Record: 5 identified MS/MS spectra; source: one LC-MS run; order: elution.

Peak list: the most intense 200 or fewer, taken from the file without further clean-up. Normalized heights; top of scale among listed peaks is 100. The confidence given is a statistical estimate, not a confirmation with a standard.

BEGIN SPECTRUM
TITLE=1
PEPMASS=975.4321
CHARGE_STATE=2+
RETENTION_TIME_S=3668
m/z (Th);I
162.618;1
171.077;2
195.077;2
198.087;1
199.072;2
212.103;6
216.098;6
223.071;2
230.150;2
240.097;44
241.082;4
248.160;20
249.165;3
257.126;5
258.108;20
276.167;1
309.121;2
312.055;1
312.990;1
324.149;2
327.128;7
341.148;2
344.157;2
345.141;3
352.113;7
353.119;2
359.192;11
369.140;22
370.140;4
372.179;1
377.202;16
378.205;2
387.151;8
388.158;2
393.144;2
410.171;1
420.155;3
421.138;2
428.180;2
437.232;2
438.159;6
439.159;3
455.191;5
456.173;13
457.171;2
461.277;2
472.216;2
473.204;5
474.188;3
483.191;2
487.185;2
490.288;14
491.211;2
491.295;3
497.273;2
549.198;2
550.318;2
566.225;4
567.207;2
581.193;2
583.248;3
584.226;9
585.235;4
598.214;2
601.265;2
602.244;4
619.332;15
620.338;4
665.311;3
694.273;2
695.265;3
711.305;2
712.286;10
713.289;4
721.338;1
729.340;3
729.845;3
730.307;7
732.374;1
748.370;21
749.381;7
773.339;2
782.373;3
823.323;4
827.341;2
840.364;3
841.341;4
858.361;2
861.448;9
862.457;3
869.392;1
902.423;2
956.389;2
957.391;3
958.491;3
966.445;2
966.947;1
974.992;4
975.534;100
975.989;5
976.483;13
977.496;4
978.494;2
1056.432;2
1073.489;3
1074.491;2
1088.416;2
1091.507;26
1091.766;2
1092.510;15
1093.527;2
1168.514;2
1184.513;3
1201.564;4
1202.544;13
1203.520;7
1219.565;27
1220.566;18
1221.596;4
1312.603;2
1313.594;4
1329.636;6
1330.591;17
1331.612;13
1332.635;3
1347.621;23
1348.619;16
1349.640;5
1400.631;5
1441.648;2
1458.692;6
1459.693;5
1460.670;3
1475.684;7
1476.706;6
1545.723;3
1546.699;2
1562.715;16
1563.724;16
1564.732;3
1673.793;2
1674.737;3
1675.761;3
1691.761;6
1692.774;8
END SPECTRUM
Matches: {"EQESQQQDDIEELETK selected as M+1": "99%"}
Molecular formula: C78H125N21O37 | Monoisotopic mass: 1947.8545 Da
Peaks accounted for:
198.087	int. SQ-H2O
216.098	int. SQ
230.150	y2-H2O
240.097	b2-H2O
241.082	b2-NH3
248.160	y2
249.165	y2 13C
257.126	int. QQ
258.108	b2
327.128	int. QES-H2O
344.157	int. SQQ
345.141	int. QES
359.192	y3-H2O
369.140	b3-H2O
370.140	b3-H2O 13C
377.202	y3
378.205	y3 13C
387.151	b3
388.158	b3 13C
456.173	b4-H2O
472.216	int. SQQQ
474.188	b4
490.288	y4
491.295	y4 13C
584.226	b5-H2O
585.235	b5-H2O 13C
602.244	b5
619.332	y5
620.338	y5 13C
665.311	y11-H2O++
712.286	b6-H2O
713.289	b6-H2O 13C
729.340	y12-H2O++
729.845	y12-H2O++ 13C
730.307	b6
748.370	y6
749.381	y6 13C
773.339	y13-NH3++
841.341	b7-NH3
858.361	b7
861.448	y7
862.457	y7 13C
1073.489	y9-H2O
1074.491	y9-H2O 13C
1088.416	b9
1091.507	y9
1092.510	y9 13C
1201.564	y10-H2O
1202.544	y10-NH3
1219.565	y10
1220.566	y10 13C
1330.591	y11-NH3
1347.621	y11
1348.619	y11 13C
1475.684	y12
1562.715	y13
1563.724	y13 13C
1564.732	y13 13C2
1674.737	y14-NH3
1691.761	y14
1692.774	y14 13C

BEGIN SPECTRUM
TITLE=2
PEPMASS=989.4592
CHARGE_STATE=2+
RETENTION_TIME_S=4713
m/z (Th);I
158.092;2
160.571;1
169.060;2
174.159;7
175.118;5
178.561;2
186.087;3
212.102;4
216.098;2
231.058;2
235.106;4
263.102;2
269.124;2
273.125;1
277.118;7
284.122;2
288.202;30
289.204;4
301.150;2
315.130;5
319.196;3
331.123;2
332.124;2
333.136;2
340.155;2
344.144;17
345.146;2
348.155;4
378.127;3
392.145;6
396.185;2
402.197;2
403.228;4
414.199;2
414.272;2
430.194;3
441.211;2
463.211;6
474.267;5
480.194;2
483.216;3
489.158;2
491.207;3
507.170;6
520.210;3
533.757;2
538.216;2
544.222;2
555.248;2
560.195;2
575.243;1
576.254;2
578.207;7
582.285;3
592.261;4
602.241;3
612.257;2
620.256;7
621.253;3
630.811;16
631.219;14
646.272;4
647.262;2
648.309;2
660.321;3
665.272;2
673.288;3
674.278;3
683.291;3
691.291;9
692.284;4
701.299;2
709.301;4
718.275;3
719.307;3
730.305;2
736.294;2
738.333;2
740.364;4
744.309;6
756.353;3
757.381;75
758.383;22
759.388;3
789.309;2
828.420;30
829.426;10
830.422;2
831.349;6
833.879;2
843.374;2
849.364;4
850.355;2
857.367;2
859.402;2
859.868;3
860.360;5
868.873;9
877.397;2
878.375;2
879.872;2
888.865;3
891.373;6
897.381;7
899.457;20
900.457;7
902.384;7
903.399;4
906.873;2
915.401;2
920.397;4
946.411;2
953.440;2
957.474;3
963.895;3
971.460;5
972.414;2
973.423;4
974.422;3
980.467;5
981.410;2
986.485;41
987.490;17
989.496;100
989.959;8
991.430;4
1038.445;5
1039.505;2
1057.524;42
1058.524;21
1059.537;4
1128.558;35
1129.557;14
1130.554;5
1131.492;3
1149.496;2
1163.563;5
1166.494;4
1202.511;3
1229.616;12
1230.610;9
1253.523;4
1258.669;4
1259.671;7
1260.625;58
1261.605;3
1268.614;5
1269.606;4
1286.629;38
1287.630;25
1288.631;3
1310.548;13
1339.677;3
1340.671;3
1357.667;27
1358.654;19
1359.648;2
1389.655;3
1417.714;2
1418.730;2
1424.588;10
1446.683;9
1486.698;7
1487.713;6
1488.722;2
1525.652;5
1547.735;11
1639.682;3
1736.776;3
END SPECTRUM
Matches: {"LDDFEAGTAASAAPGEADLR selected as M+1": "99%"}
Molecular formula: C83H129N23O33 | Monoisotopic mass: 1975.9123 Da
Peaks accounted for:
158.092	y1-NH3
175.118	y1
235.106	int. DF-CO
263.102	int. DF
277.118	int. FE
284.122	int. PGE
288.202	y2
289.204	y2 13C
301.150	int. AGTA
344.144	b3
345.146	b3 13C
348.155	int. FEA
378.127	int. DDF
392.145	int. DFE
403.228	y3
474.267	y4
491.207	b4
507.170	int. DDFE
592.261	a5
602.241	b5-H2O
620.256	b5
660.321	y6
673.288	b6-H2O
691.291	b6
730.305	b7-H2O
740.364	y7-NH3
757.381	y7
758.383	y7 13C
759.388	y7 13C2
828.420	y8
829.426	y8 13C
830.422	y8 13C2
831.349	b8-H2O
849.364	b8
899.457	y9
900.457	y9 13C
902.384	b9-H2O
920.397	b9
973.423	b10-H2O
974.422	b10-H2O 13C
986.485	y10
987.490	y10 13C
991.430	b10
1039.505	y11-H2O
1057.524	y11
1058.524	y11 13C
1128.558	y12
1129.557	y12 13C
1130.554	y12 13C2
1131.492	b12-H2O
1149.496	b12
1229.616	y13
1230.610	y13 13C
1268.614	y14-H2O
1269.606	y14-H2O 13C
1286.629	y14
1287.630	y14 13C
1288.631	y14 13C2
1357.667	y15
1486.698	y16
1487.713	y16 13C
1488.722	y16 13C2

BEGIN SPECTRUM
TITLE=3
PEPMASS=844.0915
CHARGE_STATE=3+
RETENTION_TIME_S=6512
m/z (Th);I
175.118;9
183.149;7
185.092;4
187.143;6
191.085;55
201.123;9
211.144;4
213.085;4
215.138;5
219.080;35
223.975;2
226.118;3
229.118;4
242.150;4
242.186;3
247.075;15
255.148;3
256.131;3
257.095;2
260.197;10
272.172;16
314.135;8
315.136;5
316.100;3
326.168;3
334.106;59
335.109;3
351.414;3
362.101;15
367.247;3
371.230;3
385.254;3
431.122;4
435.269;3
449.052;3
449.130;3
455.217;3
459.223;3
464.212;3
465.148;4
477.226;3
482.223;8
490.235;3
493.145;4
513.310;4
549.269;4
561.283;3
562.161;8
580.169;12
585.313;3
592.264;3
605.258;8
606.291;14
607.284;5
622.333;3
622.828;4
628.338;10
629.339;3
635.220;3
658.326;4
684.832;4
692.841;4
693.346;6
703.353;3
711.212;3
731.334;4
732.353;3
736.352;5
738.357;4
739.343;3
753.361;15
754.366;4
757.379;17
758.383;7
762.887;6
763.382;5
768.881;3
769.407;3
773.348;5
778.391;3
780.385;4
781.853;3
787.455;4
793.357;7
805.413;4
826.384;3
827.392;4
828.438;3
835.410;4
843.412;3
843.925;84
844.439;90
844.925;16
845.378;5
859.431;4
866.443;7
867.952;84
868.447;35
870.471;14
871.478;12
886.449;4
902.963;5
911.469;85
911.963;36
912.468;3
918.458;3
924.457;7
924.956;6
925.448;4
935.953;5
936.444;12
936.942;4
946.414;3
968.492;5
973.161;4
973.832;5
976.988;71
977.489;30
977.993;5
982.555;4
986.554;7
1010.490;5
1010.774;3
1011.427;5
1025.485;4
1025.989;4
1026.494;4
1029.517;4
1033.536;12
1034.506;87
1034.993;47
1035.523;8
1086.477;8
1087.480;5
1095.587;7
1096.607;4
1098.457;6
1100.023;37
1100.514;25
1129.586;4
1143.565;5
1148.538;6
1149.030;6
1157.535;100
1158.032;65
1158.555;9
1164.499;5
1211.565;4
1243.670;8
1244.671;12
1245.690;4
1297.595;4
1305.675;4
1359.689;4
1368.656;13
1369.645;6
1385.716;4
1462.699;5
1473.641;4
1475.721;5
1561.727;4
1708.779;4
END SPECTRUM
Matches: {"SIPDTPAPTYQDPLYLEDQIPR selected as M+1": "90%"}
Molecular formula: C114H173N27O38 | Monoisotopic mass: 2528.2435 Da
Peaks accounted for:
175.118	y1
201.123	b2
255.148	y2-NH3
272.172	y2
367.247	y3-H2O
385.254	y3
513.310	y4
622.333	y10++
628.338	y5
629.339	y5 13C
757.379	y6
758.383	y6 13C
870.471	y7
871.478	y7 13C
924.457	y15++
924.956	y15++ 13C
1025.485	b10-H2O
1026.494	b10-H2O 13C
1033.536	y8
1129.586	y9-NH3
1243.670	y10
1244.671	y10 13C

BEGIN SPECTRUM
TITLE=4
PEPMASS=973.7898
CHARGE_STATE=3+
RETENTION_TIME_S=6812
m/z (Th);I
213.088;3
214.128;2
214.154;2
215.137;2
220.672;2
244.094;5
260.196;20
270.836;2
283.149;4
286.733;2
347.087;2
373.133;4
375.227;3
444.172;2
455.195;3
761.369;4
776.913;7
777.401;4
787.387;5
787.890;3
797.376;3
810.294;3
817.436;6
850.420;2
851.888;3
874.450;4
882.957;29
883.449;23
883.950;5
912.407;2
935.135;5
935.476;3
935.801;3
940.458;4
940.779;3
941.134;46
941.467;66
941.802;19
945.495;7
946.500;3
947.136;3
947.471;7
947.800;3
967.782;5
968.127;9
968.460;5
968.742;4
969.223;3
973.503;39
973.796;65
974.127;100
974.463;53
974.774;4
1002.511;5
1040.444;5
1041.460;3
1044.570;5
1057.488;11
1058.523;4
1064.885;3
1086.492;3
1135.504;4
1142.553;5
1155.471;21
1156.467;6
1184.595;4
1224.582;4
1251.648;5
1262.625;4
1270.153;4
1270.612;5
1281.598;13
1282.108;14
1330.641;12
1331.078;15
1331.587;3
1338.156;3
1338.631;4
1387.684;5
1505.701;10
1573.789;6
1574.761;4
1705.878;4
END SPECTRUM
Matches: {"RGS[Phospho]GDTSSLVDPDTSLSELRDIYDLK": "85%"}
Molecular formula: C119H196N33O50P | Monoisotopic mass: 2918.3546 Da | Precursor error: -2.4 ppm
Peaks accounted for:
213.088	int. DP
214.128	b2
260.196	y2
283.149	b3-H3PO4
375.227	y3
455.195	b5-H3PO4
776.913	y13++
874.450	y15-NH3++
882.957	y15++
940.458	y16++
941.134	precursor-H3PO4+++
941.467	precursor-H3PO4+++ 13C
941.802	precursor-H3PO4+++ 13C2
967.782	precursor-H2O+++
973.796	precursor+++
974.127	precursor+++ 13C
974.463	precursor+++ 13C2
1040.444	b10
1057.488	b11-H3PO4
1142.553	b22-H3PO4++
1155.471	b11
1156.467	b11 13C
1251.648	y10
1281.598	b24-H3PO4++
1282.108	b24-H3PO4++ 13C
1338.156	b25-H3PO4++

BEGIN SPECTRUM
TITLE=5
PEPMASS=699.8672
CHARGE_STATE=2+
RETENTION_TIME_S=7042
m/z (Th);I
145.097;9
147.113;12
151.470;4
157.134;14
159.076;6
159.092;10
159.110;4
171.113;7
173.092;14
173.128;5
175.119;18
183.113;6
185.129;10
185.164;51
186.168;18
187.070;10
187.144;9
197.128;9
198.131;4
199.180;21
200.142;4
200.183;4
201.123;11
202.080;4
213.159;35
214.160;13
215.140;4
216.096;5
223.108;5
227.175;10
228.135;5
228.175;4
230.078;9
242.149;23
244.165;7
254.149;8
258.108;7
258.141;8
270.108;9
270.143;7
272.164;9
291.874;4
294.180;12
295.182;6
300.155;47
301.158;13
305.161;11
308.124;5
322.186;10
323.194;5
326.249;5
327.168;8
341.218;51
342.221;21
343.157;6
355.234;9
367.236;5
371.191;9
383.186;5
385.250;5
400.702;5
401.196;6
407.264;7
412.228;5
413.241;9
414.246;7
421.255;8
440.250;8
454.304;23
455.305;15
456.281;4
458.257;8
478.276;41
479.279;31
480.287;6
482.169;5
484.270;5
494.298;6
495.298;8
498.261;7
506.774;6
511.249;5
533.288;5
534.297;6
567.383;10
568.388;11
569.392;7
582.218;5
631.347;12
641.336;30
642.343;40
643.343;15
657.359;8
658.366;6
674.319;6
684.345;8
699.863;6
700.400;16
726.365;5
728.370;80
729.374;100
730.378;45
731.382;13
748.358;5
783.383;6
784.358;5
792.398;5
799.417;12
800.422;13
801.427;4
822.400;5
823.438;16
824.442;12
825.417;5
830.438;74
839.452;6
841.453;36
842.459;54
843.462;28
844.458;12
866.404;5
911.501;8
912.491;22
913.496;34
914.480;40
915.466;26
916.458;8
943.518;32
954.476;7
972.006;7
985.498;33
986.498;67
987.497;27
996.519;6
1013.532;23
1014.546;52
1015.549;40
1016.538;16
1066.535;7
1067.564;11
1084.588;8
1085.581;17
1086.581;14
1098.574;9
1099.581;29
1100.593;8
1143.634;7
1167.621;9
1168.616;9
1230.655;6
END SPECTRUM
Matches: {"ADIIADAAYSIFK selected as M+1": "90%"}
Molecular formula: C65H100N14O20 | Monoisotopic mass: 1396.7238 Da
Peaks accounted for:
147.113	y1
159.076	a2
187.070	b2
272.164	a3
294.180	y2
300.155	b3
301.158	b3 13C
407.264	y3
413.241	b4
456.281	a5
484.270	b5
494.298	y4
657.359	y5
658.366	y5 13C
985.498	y9
986.498	y9 13C
987.497	y9 13C2
1098.574	y10
1099.581	y10 13C
1100.593	y10 13C2

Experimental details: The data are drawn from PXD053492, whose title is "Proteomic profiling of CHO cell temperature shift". Material from Cricetulus griseus was analysed. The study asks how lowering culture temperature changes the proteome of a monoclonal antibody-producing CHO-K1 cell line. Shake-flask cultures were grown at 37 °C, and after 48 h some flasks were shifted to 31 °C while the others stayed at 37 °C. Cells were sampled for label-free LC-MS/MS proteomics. The sample: strain: CHO-K1 (monoclonal antibody producing); material: cells; medium: SFM-II; treatment: 37 °C (no shift). Protease: trypsin. Spectra from Orbitrap Eclipse, fragmentation method HCD.